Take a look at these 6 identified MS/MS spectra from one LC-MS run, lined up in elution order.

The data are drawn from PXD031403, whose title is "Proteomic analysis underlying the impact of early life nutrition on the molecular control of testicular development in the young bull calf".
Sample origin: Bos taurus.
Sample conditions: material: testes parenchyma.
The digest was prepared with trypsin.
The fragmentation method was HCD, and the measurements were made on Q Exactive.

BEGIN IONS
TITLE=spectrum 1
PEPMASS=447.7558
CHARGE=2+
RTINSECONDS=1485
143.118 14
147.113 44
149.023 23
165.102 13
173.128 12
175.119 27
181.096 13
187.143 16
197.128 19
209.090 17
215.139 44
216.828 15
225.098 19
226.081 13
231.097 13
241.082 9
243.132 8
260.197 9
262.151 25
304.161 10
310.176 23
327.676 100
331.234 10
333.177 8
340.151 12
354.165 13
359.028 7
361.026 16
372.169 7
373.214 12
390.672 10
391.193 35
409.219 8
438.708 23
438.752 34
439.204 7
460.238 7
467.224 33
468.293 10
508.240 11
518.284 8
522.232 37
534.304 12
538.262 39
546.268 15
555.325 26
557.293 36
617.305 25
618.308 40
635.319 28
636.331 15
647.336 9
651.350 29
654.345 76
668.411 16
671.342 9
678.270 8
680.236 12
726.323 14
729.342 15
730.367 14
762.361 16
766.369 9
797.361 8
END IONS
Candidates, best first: {"EPLSHALK": "near certain"}
Mods: none
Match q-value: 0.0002
Taxon: Bos taurus
Observed mass: 893.497 Da
What each peak is:
* 147.113 = y1
* 209.090 = b2-18
* 260.197 = y2
* 331.234 = y3
* 438.752 = precursor-18(2+)
* 468.293 = y4
* 546.268 = b5-18
* 555.325 = y5
* 617.305 = b6-18
* 635.319 = b6
* 668.411 = y6
Likely also present: QDLAYER [z=2] - y1 175.119, y2 304.161, y3 467.224, y4 538.262, y5 651.350, y6 766.369

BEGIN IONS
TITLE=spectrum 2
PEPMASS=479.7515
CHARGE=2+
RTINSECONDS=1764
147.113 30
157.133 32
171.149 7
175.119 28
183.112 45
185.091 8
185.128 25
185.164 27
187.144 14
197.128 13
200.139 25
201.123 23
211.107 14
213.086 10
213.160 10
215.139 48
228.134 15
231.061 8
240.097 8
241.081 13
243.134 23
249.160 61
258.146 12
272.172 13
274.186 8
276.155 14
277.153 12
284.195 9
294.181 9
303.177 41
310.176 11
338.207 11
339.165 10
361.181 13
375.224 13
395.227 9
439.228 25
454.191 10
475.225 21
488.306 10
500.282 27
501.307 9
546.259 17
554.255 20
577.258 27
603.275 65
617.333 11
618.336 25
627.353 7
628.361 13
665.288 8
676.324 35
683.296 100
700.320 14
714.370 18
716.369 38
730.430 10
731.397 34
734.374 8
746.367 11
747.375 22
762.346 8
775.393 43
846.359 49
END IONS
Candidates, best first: {"ELLGAGDQR": "near certain"}
Mods: none
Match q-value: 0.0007
Taxon: Bos taurus
Observed mass: 957.488 Da
What each peak is:
* 175.119 = y1
* 215.139 = a2
* 243.134 = b2
* 284.195 = int LLG
* 303.177 = y2
* 338.207 = b3-18
* 395.227 = b4-18
* 475.225 = y4
* 546.259 = y5
* 716.369 = y7

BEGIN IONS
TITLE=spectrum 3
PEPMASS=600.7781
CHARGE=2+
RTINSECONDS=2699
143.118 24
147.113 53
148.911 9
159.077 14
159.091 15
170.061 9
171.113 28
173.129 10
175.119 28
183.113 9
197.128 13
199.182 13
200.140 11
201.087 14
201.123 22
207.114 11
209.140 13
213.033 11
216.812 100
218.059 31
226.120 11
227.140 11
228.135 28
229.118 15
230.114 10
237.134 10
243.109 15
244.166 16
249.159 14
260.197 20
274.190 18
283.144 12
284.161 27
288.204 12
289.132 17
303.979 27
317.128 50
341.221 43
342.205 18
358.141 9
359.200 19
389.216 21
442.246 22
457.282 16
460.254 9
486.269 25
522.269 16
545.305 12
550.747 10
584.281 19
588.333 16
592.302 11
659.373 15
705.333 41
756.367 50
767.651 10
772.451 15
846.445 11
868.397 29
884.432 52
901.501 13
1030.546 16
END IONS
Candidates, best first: {"C(+57.02)GVQSFYSPR": "near certain"}
Mods: carbamidomethylation on C1
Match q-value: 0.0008
Taxon: Bos taurus
Observed mass: 1199.542 Da
What each peak is:
* 175.119 = y1
* 218.059 = b2
* 289.132 = a3
* 317.128 = b3
* 359.200 = y3
* 522.269 = y4
* 756.367 = y6
* 884.432 = y7

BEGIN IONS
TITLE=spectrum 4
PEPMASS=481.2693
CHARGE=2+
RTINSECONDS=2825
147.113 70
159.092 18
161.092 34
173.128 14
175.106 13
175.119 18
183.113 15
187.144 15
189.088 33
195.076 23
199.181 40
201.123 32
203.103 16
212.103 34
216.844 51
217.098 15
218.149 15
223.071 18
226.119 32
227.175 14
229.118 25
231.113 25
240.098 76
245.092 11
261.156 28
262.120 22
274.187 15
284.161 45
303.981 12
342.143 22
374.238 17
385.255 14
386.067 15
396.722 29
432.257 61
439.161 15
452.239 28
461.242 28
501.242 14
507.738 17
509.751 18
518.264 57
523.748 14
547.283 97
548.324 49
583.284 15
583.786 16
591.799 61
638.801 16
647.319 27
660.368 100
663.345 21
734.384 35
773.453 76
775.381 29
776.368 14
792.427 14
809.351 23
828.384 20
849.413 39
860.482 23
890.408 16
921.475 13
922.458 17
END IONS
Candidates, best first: {"TSLLDTGVR": "near certain"}
Mods: none
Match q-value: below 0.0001
Taxon: Bos taurus
Observed mass: 960.524 Da
What each peak is:
* 161.092 = a2
* 175.119 = y1
* 189.088 = b2
* 274.187 = y2
* 284.161 = b3-18
* 432.257 = y4
* 547.283 = y5
* 660.368 = y6
* 773.453 = y7
* 860.482 = y8
Likely also present: LDADYPLR [z=2] - b2 229.118, y3 385.255, y5 663.345, y6 734.384, y7 849.413

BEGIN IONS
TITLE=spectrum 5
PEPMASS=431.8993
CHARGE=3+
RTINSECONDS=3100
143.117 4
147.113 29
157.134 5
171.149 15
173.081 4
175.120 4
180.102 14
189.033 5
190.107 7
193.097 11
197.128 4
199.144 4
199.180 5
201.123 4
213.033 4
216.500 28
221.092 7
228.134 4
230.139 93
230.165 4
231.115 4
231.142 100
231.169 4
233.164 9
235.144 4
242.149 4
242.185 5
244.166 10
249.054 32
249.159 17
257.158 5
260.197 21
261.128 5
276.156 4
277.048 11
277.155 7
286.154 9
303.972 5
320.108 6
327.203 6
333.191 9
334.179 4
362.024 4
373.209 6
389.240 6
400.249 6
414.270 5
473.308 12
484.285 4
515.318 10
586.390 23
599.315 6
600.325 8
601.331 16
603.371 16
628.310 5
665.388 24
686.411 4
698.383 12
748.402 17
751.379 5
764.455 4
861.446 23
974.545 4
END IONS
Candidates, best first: {"VGYIYVDHLSK": "very likely"}
Mods: none
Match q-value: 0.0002
Taxon: Bos taurus
Observed mass: 1292.676 Da
What each peak is:
* 147.113 = y1
* 484.285 = y4
* 599.315 = y5
* 698.383 = y6
* 861.446 = y7

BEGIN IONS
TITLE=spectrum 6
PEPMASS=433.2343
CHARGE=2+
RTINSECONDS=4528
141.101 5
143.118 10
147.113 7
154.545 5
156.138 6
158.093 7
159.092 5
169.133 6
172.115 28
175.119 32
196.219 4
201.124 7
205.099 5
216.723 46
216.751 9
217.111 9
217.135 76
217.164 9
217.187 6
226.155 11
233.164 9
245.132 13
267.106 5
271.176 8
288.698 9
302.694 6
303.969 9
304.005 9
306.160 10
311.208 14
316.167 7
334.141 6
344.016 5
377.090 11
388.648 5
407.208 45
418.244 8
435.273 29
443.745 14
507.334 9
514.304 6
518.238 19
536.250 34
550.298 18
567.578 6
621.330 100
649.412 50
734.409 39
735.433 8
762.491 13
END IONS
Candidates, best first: {"MLADFLR": "very likely"}
Mods: none
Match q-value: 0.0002
Observed mass: 864.454 Da
What each peak is:
* 158.093 = y1-17
* 175.119 = y1
* 217.135 = a2
* 245.132 = b2
* 271.176 = y2-17
* 316.167 = b3
* 334.141 = int ADF
* 418.244 = y3-17
* 435.273 = y3
* 550.298 = y4
* 621.330 = y5
* 734.409 = y6